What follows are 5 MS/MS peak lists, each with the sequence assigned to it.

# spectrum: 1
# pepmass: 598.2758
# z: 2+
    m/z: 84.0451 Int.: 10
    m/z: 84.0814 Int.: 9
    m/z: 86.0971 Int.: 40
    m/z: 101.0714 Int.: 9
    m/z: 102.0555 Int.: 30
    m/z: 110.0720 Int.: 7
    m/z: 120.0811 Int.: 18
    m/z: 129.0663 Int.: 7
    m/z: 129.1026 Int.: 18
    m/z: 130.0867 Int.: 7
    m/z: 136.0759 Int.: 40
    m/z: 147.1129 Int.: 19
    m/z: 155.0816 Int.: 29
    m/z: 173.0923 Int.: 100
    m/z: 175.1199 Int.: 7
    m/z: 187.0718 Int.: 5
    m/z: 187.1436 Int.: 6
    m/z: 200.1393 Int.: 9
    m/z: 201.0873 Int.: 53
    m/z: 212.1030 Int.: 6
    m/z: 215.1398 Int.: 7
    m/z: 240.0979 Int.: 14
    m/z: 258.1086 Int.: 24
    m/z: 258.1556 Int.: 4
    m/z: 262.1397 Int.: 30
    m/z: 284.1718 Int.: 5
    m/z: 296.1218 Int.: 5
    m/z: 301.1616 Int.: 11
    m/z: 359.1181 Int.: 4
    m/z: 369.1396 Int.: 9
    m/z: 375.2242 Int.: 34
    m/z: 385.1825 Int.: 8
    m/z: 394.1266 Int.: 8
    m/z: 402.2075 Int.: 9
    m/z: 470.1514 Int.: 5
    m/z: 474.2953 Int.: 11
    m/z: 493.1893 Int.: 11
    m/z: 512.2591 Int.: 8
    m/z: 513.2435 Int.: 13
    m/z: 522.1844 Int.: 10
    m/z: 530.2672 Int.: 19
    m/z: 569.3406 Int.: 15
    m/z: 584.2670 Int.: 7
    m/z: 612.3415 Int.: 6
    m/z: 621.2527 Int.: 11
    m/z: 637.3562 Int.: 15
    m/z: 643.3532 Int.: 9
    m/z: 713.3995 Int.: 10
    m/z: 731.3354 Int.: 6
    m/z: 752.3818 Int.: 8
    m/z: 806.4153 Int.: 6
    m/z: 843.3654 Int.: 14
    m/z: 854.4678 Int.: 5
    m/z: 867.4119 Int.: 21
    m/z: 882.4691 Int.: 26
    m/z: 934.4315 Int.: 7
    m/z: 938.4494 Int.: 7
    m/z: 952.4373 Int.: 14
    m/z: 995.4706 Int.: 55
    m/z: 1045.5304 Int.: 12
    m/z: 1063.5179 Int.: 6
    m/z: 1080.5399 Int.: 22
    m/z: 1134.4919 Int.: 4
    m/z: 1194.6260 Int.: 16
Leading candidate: AEGADDYVIDK
Match probability: 0.99
Elemental formula: C51H78N12O21 | Backbone bonds with an ion: 9 of 10 | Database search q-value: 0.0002 | Order not shown by the fragments: A1-E2
Annotation: y(1) at 147.1129; y(2) at 262.1397; y(3) at 375.2242; y(4) at 474.2953; y(5) at 637.3562; y(6) at 752.3818; y(7) at 867.4119; y(8) at 938.4494; y(9) at 995.4706; b(2) at 201.0873; b(3) at 258.1086; y(1)-H2O at 129.1026; y(1)-NH3 at 130.0867; b(3)-H2O at 240.0979; a(2) at 173.0923; GA-CO internal at 101.0714; GA internal at 129.0663; EG internal at 187.0718; GADD internal at 359.1181; DDY internal at 394.1266; immonium E-H2O at 84.0451; immonium K-NH3 at 84.0814; immonium L/I at 86.0971; immonium E at 102.0555; immonium Y at 136.0759

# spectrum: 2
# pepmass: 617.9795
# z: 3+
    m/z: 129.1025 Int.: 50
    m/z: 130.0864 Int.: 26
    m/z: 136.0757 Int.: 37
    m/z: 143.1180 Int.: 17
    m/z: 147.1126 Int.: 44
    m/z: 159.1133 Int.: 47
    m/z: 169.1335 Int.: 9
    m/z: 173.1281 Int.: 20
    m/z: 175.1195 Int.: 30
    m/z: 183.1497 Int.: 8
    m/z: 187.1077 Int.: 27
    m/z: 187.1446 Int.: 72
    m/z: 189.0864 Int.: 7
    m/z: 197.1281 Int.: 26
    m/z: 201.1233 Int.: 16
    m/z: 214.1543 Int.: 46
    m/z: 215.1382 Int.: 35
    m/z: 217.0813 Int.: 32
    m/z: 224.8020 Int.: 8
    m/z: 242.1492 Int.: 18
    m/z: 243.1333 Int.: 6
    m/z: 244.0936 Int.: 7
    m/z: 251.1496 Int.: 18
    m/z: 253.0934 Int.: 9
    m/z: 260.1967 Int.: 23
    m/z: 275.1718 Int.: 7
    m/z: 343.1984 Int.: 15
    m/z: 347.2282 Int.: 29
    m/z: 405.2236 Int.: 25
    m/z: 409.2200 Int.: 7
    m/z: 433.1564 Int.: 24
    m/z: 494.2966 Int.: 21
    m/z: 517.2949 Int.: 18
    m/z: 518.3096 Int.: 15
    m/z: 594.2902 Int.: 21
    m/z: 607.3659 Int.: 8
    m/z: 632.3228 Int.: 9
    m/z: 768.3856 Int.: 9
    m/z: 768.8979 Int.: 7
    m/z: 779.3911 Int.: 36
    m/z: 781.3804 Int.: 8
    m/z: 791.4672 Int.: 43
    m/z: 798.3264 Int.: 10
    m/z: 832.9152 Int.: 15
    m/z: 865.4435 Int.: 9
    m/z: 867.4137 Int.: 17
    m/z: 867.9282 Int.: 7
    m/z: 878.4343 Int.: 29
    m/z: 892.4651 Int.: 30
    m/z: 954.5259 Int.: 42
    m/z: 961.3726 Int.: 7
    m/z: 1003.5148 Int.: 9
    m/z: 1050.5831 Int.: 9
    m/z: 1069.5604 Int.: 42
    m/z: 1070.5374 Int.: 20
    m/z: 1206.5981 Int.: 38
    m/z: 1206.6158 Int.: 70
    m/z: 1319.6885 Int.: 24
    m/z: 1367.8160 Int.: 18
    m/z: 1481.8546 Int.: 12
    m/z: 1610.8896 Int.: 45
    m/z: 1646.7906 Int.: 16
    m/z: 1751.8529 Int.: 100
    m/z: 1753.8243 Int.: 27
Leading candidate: VSETDIHDYPSLFSLK picked at isotope +1
Match probability: 0.99
Elemental formula: C84H127N19O28 | Backbone bonds with an ion: 12 of 15 | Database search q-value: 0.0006 | Order not shown by the fragments: T4-D5, P10-L12
Annotation: y(1) at 147.1126; y(2) at 260.1967; y(3) at 347.2282; y(4) at 494.2966; y(7) at 791.4672; y(8) at 954.5259; y(9) at 1069.5604; y(10) at 1206.6158; y(11) at 1319.6885; y(13)^2 at 768.3856; y(14)^2 at 832.9152; y(15) at 1751.8529; b(2) at 187.1077; y(1)-H2O at 129.1025; y(1)-NH3 at 130.0864; y(14)-H2O at 1646.7906; y(15)-H2O^2 at 867.4137; a(2) at 159.1133; SL-CO internal at 173.1281; SE-CO internal at 189.0864; SL internal at 201.1233; SE internal at 217.0813; IH internal at 251.1496; HD internal at 253.0934; SETD internal at 433.1564; immonium Y at 136.0757

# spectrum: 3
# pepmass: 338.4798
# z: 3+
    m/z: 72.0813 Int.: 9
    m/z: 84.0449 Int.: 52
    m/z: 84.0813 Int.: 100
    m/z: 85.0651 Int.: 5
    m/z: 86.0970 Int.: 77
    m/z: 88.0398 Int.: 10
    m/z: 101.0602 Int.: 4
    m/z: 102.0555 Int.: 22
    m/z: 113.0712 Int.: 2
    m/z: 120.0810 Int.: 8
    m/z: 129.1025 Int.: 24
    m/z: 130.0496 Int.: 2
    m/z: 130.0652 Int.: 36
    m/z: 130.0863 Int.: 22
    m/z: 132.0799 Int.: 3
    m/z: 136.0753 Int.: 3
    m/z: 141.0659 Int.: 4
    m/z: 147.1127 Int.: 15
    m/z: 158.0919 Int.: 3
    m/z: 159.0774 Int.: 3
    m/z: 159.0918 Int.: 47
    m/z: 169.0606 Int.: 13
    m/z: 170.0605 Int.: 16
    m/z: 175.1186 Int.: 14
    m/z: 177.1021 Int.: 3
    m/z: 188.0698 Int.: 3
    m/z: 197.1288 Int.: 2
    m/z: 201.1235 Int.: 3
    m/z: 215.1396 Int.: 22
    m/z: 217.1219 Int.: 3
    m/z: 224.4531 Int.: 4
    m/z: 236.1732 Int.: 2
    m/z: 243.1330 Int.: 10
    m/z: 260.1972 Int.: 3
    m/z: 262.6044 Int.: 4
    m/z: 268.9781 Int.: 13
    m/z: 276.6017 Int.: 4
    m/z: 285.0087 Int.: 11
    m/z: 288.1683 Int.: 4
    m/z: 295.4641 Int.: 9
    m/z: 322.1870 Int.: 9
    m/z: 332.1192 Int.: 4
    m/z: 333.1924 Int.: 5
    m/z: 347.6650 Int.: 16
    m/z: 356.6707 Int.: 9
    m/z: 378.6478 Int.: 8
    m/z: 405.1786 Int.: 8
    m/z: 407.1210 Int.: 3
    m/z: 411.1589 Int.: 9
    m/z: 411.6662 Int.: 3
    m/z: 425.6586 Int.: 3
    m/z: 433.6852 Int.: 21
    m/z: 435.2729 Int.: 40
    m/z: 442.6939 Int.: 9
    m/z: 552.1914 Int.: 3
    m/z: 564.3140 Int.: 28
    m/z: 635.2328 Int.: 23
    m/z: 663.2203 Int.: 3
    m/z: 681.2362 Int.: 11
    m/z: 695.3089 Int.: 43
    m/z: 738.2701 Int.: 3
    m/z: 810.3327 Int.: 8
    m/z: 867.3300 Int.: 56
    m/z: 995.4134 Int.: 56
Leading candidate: EGDLVEWK with a calcium ion in place of two protons (+37.947 Da); the site is not settled
Match probability: 0.85
Other candidates: other (0.15)
Annotation: y(1) at 147.1127; y(2) at 333.1924; y(7)^2 at 442.6939; y(7)^3 at 295.4641; b(5) at 552.1914; b(6) at 681.2362; b(7) at 867.3300; y(1)-H2O at 129.1025; y(1)-NH3 at 130.0863; y(6)-NH3 at 810.3327; y(6)-H2O^2 at 405.1786; y(7)-H2O^2 at 433.6852; b(2)-H2O at 169.0606; b(6)-H2O at 663.2203; a(1) at 102.0555; a(2) at 159.0774; immonium V at 72.0813; immonium E-H2O at 84.0449; immonium K-NH3 at 84.0813; immonium L/I at 86.0970; immonium W at 159.0918

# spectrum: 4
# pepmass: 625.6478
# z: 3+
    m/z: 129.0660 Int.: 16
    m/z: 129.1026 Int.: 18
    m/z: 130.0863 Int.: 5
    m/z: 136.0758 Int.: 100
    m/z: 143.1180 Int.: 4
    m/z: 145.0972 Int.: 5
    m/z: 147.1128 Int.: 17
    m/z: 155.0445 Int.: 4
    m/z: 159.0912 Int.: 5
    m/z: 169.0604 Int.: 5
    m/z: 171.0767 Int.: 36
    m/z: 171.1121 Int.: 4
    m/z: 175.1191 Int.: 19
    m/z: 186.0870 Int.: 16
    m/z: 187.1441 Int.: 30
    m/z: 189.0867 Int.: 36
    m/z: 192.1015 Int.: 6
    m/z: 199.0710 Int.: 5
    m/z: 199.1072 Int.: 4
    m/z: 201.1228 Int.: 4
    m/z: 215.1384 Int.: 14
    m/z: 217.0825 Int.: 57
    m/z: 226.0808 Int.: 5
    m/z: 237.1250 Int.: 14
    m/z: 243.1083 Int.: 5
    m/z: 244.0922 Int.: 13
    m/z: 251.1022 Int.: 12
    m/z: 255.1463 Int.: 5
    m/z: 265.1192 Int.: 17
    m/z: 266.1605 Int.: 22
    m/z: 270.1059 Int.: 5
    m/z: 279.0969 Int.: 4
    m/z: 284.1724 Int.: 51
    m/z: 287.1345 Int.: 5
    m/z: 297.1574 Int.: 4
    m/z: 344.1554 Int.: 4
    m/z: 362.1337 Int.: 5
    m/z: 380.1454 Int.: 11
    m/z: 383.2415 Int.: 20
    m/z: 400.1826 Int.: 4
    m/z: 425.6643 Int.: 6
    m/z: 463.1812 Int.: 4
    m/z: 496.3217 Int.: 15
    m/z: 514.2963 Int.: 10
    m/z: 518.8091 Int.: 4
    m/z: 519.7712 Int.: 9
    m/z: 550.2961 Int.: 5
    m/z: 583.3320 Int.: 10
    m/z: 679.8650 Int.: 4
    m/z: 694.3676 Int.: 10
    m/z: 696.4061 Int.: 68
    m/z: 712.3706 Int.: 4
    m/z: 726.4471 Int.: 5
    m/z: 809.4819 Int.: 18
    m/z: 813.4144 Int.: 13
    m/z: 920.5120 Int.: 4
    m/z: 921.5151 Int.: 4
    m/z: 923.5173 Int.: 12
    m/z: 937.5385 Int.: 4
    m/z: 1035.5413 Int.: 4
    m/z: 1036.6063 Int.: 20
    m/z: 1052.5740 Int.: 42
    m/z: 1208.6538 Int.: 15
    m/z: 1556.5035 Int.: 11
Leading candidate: TDYTGQGVDQLAEIVHK picked at isotope +1
Match probability: 0.99
Elemental formula: C81H128N22O29 | Backbone bonds with an ion: 11 of 16 | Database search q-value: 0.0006 | Order not shown by the fragments: T1-D2, T4-Q6, G7-V8, A12-E13
Annotation: y(1) at 147.1128; y(2) at 284.1724; y(3) at 383.2415; y(4) at 496.3217; y(6) at 696.4061; y(7) at 809.4819; y(8) at 937.5385; y(9) at 1052.5740; y(11) at 1208.6538; b(2) at 217.0825; b(3) at 380.1454; y(1)-H2O at 129.1026; y(1)-NH3 at 130.0863; y(2)-H2O at 266.1605; y(8)-NH3 at 920.5120; y(9)-NH3 at 1035.5413; b(2)-H2O at 199.0710; b(3)-H2O at 362.1337; b(4)-H2O at 463.1812; a(2) at 189.0867; GQ internal at 186.0870; YT-CO internal at 237.1250; GQG internal at 243.1083; DQ internal at 244.0922; DY-CO internal at 251.1022; YT internal at 265.1192; DY internal at 279.0969; TGQ internal at 287.1345; TGQG internal at 344.1554; QGVD internal at 400.1826; immonium Y at 136.0758; y(8)-NH3 13C at 921.5151

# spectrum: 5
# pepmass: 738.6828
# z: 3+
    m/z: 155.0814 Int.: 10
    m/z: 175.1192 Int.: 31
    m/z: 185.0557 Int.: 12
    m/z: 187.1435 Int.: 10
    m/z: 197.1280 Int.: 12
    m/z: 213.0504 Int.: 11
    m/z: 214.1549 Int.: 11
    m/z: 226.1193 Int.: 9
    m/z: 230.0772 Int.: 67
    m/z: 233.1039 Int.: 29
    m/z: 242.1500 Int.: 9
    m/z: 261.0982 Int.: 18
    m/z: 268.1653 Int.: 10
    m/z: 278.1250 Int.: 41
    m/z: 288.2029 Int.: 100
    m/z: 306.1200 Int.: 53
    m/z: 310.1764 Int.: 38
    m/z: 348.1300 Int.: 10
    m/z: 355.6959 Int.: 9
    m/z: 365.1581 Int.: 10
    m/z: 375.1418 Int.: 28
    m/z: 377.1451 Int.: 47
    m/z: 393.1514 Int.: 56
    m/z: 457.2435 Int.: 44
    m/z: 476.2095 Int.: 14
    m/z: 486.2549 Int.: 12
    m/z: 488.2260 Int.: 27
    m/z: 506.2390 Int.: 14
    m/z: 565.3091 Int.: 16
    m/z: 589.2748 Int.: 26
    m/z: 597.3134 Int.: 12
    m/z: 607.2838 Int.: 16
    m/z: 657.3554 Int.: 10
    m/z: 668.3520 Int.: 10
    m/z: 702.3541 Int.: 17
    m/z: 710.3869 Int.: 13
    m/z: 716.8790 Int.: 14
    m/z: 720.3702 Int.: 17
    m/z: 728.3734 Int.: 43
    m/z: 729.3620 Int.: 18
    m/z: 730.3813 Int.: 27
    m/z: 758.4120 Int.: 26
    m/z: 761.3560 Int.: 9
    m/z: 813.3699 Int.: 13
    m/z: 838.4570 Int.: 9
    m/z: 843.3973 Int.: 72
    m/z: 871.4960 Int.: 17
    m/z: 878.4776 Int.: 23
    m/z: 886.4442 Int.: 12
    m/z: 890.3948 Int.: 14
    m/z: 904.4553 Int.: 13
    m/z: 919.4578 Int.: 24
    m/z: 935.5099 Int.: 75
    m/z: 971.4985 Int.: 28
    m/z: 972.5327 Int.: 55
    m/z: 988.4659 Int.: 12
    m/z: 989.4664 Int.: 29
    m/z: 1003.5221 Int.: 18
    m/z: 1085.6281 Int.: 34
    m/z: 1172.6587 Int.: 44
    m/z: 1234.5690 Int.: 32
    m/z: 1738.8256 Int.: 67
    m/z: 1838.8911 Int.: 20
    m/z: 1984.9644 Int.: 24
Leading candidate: DNFVITDESTVKDYYNIR with a sodium ion in place of a proton (+21.982 Da); the site is not settled
Match probability: 0.90
Annotation: y(1) at 175.1192; y(2) at 288.2029; y(4) at 565.3091; y(5) at 728.3734; y(6) at 843.3973; y(7) at 971.4985; y(7)^2 at 486.2549; y(13)^2 at 813.3699; y(14) at 1738.8256; y(15)^2 at 919.4578; y(16) at 1984.9644; b(2) at 230.0772; b(3) at 377.1451; b(4) at 476.2095; b(2)-NH3 at 213.0504

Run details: Material from Verticillium dahliae JR2 was analysed. Proteolysis was carried out with trypsin. Mass spectrometer: Q Exactive HF. Processing: isotope clusters collapsed and converted to charge 1; other peaks left as measured.